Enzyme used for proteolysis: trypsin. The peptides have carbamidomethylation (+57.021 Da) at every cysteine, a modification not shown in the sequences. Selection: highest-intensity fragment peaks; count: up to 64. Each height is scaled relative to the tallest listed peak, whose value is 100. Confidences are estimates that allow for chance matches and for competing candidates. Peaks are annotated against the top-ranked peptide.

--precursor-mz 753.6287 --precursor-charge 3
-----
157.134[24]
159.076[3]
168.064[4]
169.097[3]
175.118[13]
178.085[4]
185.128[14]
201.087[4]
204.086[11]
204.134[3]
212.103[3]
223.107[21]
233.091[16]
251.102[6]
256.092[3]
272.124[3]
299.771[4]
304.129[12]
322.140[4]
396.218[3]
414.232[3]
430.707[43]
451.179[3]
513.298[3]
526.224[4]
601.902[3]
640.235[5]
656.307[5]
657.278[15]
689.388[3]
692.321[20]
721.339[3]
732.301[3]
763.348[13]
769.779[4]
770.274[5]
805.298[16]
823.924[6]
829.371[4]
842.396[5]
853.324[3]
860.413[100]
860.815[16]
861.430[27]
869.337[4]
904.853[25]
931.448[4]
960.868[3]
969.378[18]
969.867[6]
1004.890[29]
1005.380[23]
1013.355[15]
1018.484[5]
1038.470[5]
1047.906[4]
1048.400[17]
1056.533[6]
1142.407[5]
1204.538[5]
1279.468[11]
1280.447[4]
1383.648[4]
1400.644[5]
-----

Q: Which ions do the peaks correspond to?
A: {"y_1": 175.118, "a_2": 223.107, "b_2-18": 233.091, "b_2": 251.102, "internal-AEA": 272.124, "b_3-18": 304.129, "b_3": 322.140, "b_4": 451.179, "y_9(2+)": 640.235, "y_11(2+)": 769.779, "y_11(2+)+i": 770.274, "y_12(2+)": 805.298, "y_6": 853.324, "y_13-17(2+)": 860.815, "y_13(2+)": 869.337, "y_14(2+)": 904.853, "y_15-17(2+)": 960.868, "y_15(2+)": 969.378, "y_16(2+)": 1004.890, "y_7": 1013.355, "y_17(2+)": 1048.400, "y_8": 1142.407, "y_9": 1279.468}

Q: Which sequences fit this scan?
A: YSAEAQAMQHQ(+0.98)CTCCQER
Reliability: 0.99
Alternatives: -

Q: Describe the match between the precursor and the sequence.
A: Error in ppm: +1.5 (calculated m/z 753.6276).

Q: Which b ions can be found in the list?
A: b2, b3 and b4.

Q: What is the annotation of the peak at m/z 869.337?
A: The ion y_13(2+) accounts for m/z 869.337: the last 13 residues (QAMQHQCTCCQER), charge 2+.